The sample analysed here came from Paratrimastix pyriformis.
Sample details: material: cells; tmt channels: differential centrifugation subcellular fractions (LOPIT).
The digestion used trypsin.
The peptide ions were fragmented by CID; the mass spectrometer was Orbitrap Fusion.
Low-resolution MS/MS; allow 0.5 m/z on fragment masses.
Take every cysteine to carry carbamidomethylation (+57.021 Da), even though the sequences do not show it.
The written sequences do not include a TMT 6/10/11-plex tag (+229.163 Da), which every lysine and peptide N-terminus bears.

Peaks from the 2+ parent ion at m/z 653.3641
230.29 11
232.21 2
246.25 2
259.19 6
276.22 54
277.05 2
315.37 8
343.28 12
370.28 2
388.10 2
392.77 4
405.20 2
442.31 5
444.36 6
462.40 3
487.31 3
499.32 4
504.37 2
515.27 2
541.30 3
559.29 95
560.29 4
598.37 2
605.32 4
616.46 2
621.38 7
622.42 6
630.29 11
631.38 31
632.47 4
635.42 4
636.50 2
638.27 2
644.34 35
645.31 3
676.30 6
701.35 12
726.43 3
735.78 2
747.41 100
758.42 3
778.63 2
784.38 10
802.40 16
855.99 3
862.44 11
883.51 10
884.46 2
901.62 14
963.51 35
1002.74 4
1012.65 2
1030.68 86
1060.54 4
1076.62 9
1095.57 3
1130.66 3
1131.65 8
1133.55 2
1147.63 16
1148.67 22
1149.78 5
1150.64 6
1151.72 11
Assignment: ITDAATVETR (70%); alternatively LTDAATVETR (30%)
Precursor neutral mass: 1304.714 Da
Identified fragments for the leading candidate: y7 (747.41), b3 (559.29), b8 (1030.68), y2 (276.22), precursor-H2O^2 (644.34), y9 (963.51), b6 (802.40), b7 (901.62), b1 (343.28), b5 (701.35), b4 (630.29), y8 (862.44), b6-H2O (784.38), b7-H2O (883.51), b9 (1131.65), a1 (315.37), y2-NH3 (259.19), b2 (444.36), y6 (676.30), b3 M+1 (560.29), y5 (605.32), b3-H2O (541.30), y4-NH3 (487.31), y3-NH3 (388.10), b8-H2O (1012.65), y3 (405.20), b7-H2O M+1 (884.46), y4 (504.37)